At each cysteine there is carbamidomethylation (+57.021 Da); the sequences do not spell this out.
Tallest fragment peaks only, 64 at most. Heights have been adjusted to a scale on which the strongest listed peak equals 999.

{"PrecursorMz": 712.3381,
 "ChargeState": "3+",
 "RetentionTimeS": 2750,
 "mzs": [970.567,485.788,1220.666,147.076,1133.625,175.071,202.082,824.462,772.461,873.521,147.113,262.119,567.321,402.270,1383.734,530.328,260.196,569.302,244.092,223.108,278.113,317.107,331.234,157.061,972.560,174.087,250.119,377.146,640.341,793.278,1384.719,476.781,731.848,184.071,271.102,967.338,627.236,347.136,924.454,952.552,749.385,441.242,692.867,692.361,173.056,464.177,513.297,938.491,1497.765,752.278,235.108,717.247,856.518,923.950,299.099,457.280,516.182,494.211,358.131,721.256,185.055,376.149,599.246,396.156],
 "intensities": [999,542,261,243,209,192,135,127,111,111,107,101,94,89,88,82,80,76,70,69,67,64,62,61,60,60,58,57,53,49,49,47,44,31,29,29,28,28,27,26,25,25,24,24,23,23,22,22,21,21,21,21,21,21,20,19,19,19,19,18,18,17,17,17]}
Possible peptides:
1. SSNSDFNYSYPTK[GG]QAALK | very high
Modifications: a diglycine remnant of ubiquitin on K13
Formula: C93H139N25O33
Calculated mass: 2133.9967 Da
Precursor mass error: -2.0 ppm
From protein: Sodium-coupled neutral amino acid symporter 2 (Slc38a2, Q8CFE6)
Observed mass: 2133.992 Da
Termini: one end was not made by the enzyme
Residues whose order the peaks leave open: D5-F6
Peaks accounted for: 147.076 = a2+, 147.113 = y1+, 157.061 = b2-H2O+, 174.087 = internal SN-CO, 175.071 = b2+, 184.071 = internal SN-H2O, 202.082 = internal SN, 250.119 = internal NY-CO, 260.196 = y2+, 262.119 = internal FN, 271.102 = b3-H2O+, 278.113 = internal NY, 299.099 = internal NSD-H2O, 317.107 = internal NSD, 331.234 = y3+, 358.131 = b4-H2O+, 376.149 = b4+, 377.146 = internal DFN, 402.270 = y4+, 441.242 = internal PTK[GG], 464.177 = internal NSDF, 476.781 = y8-H2O++, 485.788 = y8++, 513.297 = y5-NH3+, 530.328 = y5+, 567.321 = y9++, 569.302 = internal PTK[GG]Q, 640.341 = internal PTK[GG]QA, 692.361 = y11++, 692.867 = y11++ isotope, 749.385 = y12++, 752.278 = b7+, 772.461 = y6+, 873.521 = y7+, 923.950 = y15++, 924.454 = y15++ isotope, 952.552 = y8-H2O+, 970.567 = y8+, 1133.625 = y9+, 1220.666 = y10+, 1383.734 = y11+, 1497.765 = y12+

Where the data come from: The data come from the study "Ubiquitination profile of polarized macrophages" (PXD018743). Sample from Mus musculus. Sample details: material: macrophages; treatment: vehicle (PBS); extract: K-ε-GG ubiquitin remnant peptide enrichment. Protease for the digest: trypsin. Instrument: Q Exactive, HCD.